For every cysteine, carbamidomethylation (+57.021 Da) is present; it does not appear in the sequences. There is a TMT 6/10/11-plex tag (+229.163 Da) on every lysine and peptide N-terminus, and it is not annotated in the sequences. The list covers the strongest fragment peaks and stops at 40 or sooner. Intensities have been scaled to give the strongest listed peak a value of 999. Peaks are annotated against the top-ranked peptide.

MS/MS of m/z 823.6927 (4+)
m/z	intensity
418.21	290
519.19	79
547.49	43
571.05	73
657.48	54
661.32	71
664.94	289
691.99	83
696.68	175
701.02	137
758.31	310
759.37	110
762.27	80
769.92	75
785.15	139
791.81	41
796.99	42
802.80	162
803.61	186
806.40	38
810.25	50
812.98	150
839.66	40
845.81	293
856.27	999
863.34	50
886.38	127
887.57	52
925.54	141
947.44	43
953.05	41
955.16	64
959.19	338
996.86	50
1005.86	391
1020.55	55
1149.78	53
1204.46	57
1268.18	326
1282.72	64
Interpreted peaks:
856.27,b(14) 2+
1005.86,b(17) 2+
1268.18,b(23) 2+
758.31,y(8)
418.21,y(4)
785.15,b(12) 2+
701.02,b(10) 2+
886.38,y(10)
759.37,y(8) isotope
691.99,b(10)-H2O 2+
519.19,y(5)
661.32,y(7)
1282.72,y(14)
955.16,b(16) 2+
657.48,b(9) 2+
887.57,y(10) isotope
Match: KPAAATEVSSPAAAPTTPAEVGAPAATPSSQ
Confidence: 90%
Also possible: -
Mods: only the fixed ones
Chemical formula: C137[13C]8H237N35[15N]2O49
Calculated monoisotopic mass: 3290.7400 Da
Explained intensity: 56%
Source protein: S-adenosyl-L-methionine-dependent methyltransferases superfamily protein (PAPYR_4433, A0ABQ8UN05)
Residues the ladder does not order: K1-S9, P11-A12, P15-T16, P18-V21, G22-A23, P28-Q31

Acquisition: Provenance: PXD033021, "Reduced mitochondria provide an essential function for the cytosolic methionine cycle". Species of origin: Paratrimastix pyriformis. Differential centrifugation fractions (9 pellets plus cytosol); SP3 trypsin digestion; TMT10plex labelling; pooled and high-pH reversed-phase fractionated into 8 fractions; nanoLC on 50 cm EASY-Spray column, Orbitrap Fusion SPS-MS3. Sample details: material: cells; tmt channels: differential centrifugation subcellular fractions (LOPIT). The protease used was trypsin. Data were collected with CID fragmentation on Orbitrap Fusion. Fragments were measured at unit resolution, so match them within 0.5 m/z.